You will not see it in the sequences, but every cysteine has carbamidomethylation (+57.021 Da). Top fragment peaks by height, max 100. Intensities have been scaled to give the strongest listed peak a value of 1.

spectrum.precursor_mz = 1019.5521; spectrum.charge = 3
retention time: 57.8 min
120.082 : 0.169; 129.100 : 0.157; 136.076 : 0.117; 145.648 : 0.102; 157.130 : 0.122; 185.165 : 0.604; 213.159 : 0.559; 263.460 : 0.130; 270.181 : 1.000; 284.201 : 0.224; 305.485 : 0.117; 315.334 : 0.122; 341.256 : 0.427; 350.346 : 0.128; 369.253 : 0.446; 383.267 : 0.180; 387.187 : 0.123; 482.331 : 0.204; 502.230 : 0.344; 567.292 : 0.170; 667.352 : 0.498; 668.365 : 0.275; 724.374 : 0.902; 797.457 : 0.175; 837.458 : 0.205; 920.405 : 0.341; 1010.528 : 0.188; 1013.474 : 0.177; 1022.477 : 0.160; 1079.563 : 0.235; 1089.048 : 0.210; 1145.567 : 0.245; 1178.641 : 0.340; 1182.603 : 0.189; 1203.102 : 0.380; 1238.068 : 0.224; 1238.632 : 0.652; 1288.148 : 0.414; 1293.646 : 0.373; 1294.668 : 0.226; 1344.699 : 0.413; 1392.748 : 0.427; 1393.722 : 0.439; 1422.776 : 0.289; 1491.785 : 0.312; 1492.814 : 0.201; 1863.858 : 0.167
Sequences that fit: not identified

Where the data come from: This one is from Mus musculus. Recorded for this sample: material: liver; extract: carbamyl-lysine peptide immunoenrichment. Protein cleavage by trypsin. Instrument used: Orbitrap Fusion Lumos. Fragmentation used: HCD.